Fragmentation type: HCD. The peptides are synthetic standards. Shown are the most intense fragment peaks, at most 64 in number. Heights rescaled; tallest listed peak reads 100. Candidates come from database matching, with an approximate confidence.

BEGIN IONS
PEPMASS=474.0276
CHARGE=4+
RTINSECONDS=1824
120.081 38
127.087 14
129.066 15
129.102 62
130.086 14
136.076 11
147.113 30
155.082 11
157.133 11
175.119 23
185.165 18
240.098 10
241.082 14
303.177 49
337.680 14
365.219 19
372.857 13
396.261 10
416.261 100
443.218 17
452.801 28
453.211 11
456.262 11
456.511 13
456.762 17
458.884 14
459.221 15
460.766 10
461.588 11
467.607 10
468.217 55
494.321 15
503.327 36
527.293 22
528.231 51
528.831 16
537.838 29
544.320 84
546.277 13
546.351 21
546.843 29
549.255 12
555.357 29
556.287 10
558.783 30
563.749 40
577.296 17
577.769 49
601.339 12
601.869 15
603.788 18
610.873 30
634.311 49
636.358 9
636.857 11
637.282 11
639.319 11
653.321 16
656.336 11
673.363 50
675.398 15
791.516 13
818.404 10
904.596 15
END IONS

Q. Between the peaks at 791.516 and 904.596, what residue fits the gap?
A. The gap comes to 113.080. The residue that fits is leucine or isoleucine (L/I), residue mass 113.084.

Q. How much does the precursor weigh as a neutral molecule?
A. Subtract 1.00728 from the m/z and multiply the result by 4: 1892.081 Da.

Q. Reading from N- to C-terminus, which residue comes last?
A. Residue: arginine (R).

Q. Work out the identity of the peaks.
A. 175.12 is y_1, 303.18 is y_2, 396.26 is b_7++, 416.26 is y_3, 452.80 is b_8++, 494.32 is b_9-H2O++, 503.33 is b_9++, 527.29 is y_4-NH3, 537.84 is b_10-H2O++, 544.32 is y_4, 546.84 is b_10++, 601.87 is b_11-H2O++, 610.87 is b_11++, 656.34 is y_5-NH3, 673.36 is y_5, 675.40 is b_12++, 791.52 is b_7, 904.60 is b_8

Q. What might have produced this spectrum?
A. LKTLHVVITSQEQLQR (99%)

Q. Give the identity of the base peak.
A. You are looking at y_3 at m/z 416.261, which corresponds to the last 3 residues (LQR), charge 1+.

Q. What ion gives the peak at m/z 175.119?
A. The identity of the m/z 175.119 peak is y_1: the last residue (R), charge 1+.

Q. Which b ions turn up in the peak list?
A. b7, b8, b9, b10, b11 and b12.